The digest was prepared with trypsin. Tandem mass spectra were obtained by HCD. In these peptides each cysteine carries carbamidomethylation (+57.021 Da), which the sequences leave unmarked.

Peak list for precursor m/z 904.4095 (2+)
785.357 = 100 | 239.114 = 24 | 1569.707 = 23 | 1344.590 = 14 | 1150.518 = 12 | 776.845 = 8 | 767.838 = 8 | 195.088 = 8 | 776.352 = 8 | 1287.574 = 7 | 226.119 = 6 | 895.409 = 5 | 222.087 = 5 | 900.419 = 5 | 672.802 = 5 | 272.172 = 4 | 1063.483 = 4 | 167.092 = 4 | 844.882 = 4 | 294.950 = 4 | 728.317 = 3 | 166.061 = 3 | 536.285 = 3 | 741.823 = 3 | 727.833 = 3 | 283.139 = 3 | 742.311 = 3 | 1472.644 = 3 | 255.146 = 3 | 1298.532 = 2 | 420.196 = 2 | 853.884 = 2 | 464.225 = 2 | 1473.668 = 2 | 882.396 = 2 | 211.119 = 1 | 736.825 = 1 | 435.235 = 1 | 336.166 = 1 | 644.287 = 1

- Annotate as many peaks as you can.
  int. GH-CO	167.092
int. GH	195.088
a2	211.119
int. PQ	226.119
b2	239.114
y2-NH3	255.146
y2	272.172
int. PQG	283.139
b3	336.166
int. HPQG	420.196
y3	435.235
b4	464.225
y4	536.285
y10++	644.287
y11++	672.802
y12-H2O++	727.833
b7-NH3	728.317
y12++	736.825
y13-H2O++	776.352
y13-NH3++	776.845
y13++	785.357
y14-H2O++	844.882
y14++	853.884
prec-H2O++	895.409
y7	900.419
y8	1063.483
y9	1150.518
y10	1287.574
y11	1344.590
y12	1472.644
y13	1569.707

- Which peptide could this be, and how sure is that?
  THPQGHSYNSYTYPR, confident

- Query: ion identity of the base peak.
  Identity of m/z 785.357: y13++ - the last 13 residues (PQGHSYNSYTYPR), charge 2+.

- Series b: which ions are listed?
  b2, b3 and b4.